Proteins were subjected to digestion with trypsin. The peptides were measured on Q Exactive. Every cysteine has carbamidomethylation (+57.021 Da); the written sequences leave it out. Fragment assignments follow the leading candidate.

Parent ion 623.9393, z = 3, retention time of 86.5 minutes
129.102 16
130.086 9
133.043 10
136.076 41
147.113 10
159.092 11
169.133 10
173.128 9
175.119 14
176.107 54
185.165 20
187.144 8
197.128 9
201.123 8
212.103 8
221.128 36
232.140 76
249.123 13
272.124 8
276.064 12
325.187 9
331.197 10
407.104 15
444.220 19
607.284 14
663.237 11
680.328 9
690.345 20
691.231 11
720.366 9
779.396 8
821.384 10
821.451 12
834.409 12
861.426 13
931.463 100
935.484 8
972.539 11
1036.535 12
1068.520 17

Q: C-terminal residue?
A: Arginine (R).

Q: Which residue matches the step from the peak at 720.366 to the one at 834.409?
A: The spacing comes out at 114.043. That corresponds to asparagine (N), residue mass 114.043.

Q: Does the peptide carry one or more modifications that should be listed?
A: Negative.

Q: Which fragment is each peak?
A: 175.119 y1; 232.140 y2; 444.220 y4; 607.284 y5; 720.366 y6; 834.409 y7; 931.463 y8; 1068.520 y9; 249.123 b2; 221.128 a2; 212.103 PN internal; 276.064 CD internal; 325.187 PNI internal; 407.104 CDM internal; 133.043 imm. C(cam); 136.076 imm. Y

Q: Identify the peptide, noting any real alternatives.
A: FTCDMFHPNIYPDGR, 99%

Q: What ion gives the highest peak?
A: m/z 931.463 is due to y8, that is, the last 8 residues (PNIYPDGR), charge 1+.

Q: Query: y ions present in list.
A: y1, y2, y4, y5, y6, y7, y8 and y9.